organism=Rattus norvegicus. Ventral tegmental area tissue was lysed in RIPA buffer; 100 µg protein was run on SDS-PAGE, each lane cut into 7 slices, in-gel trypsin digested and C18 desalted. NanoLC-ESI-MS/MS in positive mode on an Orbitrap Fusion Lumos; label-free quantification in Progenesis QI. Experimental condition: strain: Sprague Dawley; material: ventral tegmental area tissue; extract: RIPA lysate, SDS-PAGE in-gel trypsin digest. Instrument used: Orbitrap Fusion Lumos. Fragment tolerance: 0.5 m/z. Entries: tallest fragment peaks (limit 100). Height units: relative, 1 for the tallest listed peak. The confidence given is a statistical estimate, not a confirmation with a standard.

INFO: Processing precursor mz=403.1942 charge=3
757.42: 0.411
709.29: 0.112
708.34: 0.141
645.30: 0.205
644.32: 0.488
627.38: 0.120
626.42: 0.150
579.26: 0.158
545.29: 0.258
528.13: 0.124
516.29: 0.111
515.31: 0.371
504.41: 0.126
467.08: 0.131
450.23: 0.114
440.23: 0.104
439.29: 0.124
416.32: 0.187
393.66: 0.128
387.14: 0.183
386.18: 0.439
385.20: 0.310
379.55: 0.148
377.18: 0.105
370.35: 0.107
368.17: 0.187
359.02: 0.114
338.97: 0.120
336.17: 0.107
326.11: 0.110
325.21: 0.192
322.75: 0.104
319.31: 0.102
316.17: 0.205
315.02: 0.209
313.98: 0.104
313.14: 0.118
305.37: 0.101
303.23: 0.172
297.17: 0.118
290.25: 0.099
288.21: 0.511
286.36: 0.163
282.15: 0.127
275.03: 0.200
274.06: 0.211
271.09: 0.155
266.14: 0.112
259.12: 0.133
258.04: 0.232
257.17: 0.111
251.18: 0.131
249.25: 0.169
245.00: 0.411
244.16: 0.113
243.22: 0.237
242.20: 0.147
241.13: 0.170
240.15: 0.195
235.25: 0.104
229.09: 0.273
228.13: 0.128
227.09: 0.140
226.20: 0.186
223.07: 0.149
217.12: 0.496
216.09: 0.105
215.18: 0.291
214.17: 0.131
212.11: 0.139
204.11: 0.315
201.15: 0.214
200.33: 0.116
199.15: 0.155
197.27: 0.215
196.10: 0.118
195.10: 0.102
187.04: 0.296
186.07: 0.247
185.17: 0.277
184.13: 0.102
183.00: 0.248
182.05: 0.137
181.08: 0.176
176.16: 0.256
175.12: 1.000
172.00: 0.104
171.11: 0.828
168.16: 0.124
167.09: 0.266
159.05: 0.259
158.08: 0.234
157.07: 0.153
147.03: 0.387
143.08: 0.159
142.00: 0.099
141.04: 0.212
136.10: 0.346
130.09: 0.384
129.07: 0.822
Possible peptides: none found